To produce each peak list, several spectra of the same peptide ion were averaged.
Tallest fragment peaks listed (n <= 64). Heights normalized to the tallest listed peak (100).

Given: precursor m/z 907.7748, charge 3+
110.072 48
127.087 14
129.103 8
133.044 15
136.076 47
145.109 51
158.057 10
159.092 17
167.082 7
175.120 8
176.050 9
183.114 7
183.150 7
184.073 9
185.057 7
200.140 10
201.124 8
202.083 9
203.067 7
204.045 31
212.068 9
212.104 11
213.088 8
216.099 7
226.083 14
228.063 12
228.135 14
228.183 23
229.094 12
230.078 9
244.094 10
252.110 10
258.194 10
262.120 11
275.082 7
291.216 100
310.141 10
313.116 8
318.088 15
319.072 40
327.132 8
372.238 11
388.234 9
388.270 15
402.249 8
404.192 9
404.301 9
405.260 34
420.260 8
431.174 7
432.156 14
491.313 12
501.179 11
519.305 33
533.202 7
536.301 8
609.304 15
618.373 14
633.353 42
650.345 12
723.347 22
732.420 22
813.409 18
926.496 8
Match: (itraq4)-LNFNVPS(ph)QSYGINHLYNMNK(itraq4)
Chance of being right: 55%
Other contenders: (itraq4)-LNFNVPSQS(ph)YGINHLYNMNK(itraq4) 35%; (itraq4)-LNFNVPSQSY(ph)GINHLYNMNK(itraq4) 5%
Same sequence; the site is what is uncertain.
Annotated peaks for the first candidate: 291.216 = y_1; 405.260 = y_2; 536.301 = y_3; 650.345 = y_4; 813.409 = y_5; 926.496 = y_6; 258.194 = b_1; 372.238 = b_2; 519.305 = b_3; 633.353 = b_4; 732.420 = b_5; 388.234 = y_2-NH3; 491.313 = a_3; 200.140 = internal IN-CO; 216.099 = internal QS; 228.135 = internal IN; 252.110 = internal NH; 262.120 = internal NF; 110.072 = Imm-H; 136.076 = Imm-Y; 145.109 = tag ion

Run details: The sample originates from Plasmodium falciparum. Fragmented by HCD.